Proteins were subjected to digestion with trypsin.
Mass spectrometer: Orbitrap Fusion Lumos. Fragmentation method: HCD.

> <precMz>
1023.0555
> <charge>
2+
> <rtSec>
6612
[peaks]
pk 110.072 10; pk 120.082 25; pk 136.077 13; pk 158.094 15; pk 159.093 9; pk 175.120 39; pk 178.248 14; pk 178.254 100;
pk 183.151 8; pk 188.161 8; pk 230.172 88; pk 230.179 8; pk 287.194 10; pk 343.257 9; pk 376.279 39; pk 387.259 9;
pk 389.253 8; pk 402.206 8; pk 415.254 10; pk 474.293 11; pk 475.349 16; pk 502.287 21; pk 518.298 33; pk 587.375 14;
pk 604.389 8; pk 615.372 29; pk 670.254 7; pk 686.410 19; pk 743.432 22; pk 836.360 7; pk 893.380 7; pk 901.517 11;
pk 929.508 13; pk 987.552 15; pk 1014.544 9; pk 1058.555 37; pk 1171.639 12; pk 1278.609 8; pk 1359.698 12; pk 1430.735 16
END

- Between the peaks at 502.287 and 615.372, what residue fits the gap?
  With a residue mass of 113.084, leucine or isoleucine (L/I) matches the gap of 113.085.

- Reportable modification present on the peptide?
  Yes: a TMT 6/10/11-plex tag on the N-terminus.

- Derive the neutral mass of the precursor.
  Multiplying (m/z − 1.00728) by 2 gives a neutral mass of 2044.096 Da.

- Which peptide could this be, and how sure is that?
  {"(+229.16)-GQSLAGWELALGDETLR": "99%"}

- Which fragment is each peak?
  y1-NH3+ at 158.094, Imm-W at 159.093, y1+ at 175.120, intact tag at 230.172, b1+ at 287.194, a2+ at 387.259, y3+ at 389.253, b2+ at 415.254, a3+ at 474.293, b3+ at 502.287, y4+ at 518.298, a4+ at 587.375, b4+ at 615.372, b5+ at 686.410, b6+ at 743.432, a7+ at 901.517, b7+ at 929.508, y9+ at 987.552, precursor-NH3++ at 1014.544, b8+ at 1058.555, b9+ at 1171.639, y12+ at 1359.698, y13+ at 1430.735

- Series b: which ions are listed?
  b1, b2, b3, b4, b5, b6, b7, b8 and b9.

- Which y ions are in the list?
  y1, y3, y4, y9, y12 and y13.

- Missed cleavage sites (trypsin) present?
  No, none.

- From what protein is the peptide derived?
  Uncharacterized protein (Dhaf_4385, B8FVI8), residues 144 to 160.